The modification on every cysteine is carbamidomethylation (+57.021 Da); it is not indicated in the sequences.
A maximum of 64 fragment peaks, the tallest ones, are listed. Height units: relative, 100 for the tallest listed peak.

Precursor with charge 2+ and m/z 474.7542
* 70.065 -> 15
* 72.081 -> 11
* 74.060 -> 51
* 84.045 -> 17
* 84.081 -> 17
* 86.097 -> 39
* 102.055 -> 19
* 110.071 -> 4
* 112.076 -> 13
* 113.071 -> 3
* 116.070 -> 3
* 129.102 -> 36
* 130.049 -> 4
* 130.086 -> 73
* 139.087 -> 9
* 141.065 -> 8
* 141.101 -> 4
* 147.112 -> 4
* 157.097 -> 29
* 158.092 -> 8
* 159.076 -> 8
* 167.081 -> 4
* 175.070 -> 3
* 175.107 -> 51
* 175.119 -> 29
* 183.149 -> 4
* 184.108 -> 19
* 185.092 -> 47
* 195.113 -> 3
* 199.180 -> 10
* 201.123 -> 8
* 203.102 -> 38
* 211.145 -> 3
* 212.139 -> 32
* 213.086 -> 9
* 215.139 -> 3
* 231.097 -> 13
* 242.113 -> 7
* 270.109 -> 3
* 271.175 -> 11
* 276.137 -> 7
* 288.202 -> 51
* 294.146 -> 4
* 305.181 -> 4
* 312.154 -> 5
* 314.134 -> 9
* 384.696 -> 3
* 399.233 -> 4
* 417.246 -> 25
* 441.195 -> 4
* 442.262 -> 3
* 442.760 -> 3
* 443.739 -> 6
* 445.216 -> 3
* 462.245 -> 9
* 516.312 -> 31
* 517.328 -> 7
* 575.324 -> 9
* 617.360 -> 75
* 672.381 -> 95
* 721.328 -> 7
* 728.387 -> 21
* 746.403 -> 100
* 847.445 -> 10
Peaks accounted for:
175.12  y1 +R
288.20  y2 +I
417.25  y3 +E
516.31  y4 +V
617.36  y5 +T
746.40  y6 +E
847.45  y7 +T
203.10  b2 +TT
158.09  y1-NH3
271.18  y2-NH3
399.23  y3-H2O
728.39  y6-H2O
185.09  b2-H2O
314.13  b3-H2O
74.06  a1
175.11  a2
201.12  internal TV
213.09  internal TE-H2O
231.10  internal TE
72.08  immonium V
84.05  immonium E-H2O
86.10  immonium L/I
102.06  immonium E
Candidate sequences:
1) TTETVEIR [99%]
Mods: none | Precursor mass error: +1.6 ppm | Share of listed intensity explained: 58% | From protein: Uncharacterized protein (MEDL_47722, A0A8S3TN38) | Residues: 656-663 | Protein's organism: Mytilus edulis | Neutral mass: 947.494 Da

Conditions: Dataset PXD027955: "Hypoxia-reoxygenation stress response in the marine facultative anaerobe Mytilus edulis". The sample analysed here came from Mytilus edulis. Conditions of this sample: material: digestive gland mitochondria; extract: phosphoprotein enrichment; treatment: hypoxia-reoxygenation (10 min anoxia, 15 min reoxygenation). Enzymatic digestion was performed using trypsin. Source instrument: Q Exactive.